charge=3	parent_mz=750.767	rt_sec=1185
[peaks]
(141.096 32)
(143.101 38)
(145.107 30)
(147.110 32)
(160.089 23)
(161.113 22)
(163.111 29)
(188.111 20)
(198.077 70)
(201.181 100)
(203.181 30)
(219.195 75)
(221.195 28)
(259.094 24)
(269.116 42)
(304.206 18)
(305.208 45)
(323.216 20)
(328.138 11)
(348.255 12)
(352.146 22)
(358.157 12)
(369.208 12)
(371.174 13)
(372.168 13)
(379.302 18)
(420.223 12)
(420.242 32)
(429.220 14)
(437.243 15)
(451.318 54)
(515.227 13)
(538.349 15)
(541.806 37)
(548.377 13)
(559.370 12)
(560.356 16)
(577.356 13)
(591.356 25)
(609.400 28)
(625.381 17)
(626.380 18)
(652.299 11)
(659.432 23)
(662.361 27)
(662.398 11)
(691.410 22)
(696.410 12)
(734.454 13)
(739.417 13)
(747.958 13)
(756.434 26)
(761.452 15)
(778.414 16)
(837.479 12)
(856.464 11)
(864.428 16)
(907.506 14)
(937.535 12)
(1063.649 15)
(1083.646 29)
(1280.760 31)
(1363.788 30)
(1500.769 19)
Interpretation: (itraq8)-DK(itraq8)TEVVTLMSSK(itraq8) (99%)
Monoisotopic mass: 2249.3069 Da
Backbone bonds with an ion: 8 of 11
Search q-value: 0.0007
Protein: FACT complex subunit (Ahy_B03g062913, A0A444ZVS2)
Location: 439-450
Protein's organism: Arachis hypogaea
Residues whose order the peaks leave open: K2-V5
Marked peaks:
451.318,y1
420.242,b1
1280.760,b6
1363.788,b7-H2O
756.434,y4
591.356,b5²⁺
691.410,b7²⁺
625.381,y3
538.349,y2
747.958,b8²⁺

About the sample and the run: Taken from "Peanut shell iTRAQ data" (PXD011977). The biological material was derived from Arachis hypogaea. Experimental condition: run type: fraction series; material: shell; extract: high-pH reversed-phase peptide fraction; itraq channels: mixed treatment conditions. Proteins were proteolysed with trypsin. Data acquired on TripleTOF 5600.